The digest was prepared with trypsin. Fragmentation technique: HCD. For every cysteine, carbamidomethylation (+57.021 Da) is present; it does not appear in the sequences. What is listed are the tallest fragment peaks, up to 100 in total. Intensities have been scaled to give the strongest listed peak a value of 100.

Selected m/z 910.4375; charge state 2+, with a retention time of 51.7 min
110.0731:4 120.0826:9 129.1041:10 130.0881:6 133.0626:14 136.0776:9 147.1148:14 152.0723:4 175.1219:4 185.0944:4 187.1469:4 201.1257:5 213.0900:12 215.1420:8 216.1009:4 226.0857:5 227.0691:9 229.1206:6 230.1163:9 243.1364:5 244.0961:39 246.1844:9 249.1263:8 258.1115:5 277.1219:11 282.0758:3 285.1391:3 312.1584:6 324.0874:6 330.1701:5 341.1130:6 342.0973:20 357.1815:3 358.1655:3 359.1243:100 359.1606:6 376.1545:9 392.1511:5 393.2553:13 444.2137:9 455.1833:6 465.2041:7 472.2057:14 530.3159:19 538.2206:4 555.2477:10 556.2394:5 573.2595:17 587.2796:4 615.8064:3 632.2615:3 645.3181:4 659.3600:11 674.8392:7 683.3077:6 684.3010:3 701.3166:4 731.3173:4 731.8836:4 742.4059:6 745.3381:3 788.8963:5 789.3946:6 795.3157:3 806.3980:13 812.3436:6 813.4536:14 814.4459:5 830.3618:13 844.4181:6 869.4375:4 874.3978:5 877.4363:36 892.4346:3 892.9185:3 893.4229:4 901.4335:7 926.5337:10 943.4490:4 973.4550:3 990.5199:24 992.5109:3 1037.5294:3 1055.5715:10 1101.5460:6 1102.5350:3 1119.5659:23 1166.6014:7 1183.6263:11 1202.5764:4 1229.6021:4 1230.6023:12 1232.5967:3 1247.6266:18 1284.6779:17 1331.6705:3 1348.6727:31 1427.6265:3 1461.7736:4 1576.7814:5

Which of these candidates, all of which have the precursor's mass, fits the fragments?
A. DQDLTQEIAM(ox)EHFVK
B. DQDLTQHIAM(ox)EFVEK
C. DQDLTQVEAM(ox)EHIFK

A

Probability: 99%
Peak labels: H immonium (110.0731) | F immonium (120.0826) | y(1)-H2O (129.1041) | y(1)-NH3 (130.0881) | y(1) (147.1148) | int(LT-CO) (187.1469) | int(DL-CO) (201.1257) | int(LT) (215.1420) | a(2) (216.1009) | b(2)-H2O (226.0857) | b(2)-NH3 (227.0691) | int(DL) (229.1206) | int(TQ) (230.1163) | int(EI) (243.1364) | b(2) (244.0961) | y(2) (246.1844) | int(QE) (258.1115) | int(HF) (285.1391) | int(DLT-H2O) (312.1584) | int(DLT) (330.1701) | b(3)-H2O (341.1130) | b(3)-NH3 (342.0973) | int(QDL) (357.1815) | b(3) (359.1243) | int(TQE) (359.1606) | y(3) (393.2553) | a(4) (444.2137) | b(4)-NH3 (455.1833) | b(4) (472.2057) | y(4) (530.3159) | b(5)-H2O (555.2477) | b(5) (573.2595) | y(10)-NH3++ (615.8064) | y(5) (659.3600) | y(11)++ (674.8392) | b(6)-H2O (683.3077) | b(6) (701.3166) | y(13)++ (788.8963) | y(13)++ 13C (789.3946) | y(6) (806.3980) | b(7) (830.3618) | y(14)-NH3++ (844.4181) | y(7) (877.4363) | prec-H2O++ (901.4335) | b(8) (943.4490) | y(8) (990.5199) | y(9)-CH4SO (1055.5715) | y(9)-H2O (1101.5460) | y(9)-NH3 (1102.5350) | y(9) (1119.5659) | y(10)-CH4SO (1183.6263) | y(10)-NH3 (1230.6023) | y(10) (1247.6266) | y(11)-CH4SO (1284.6779) | y(11) (1348.6727) | b(12) (1427.6265) | y(13) (1576.7814)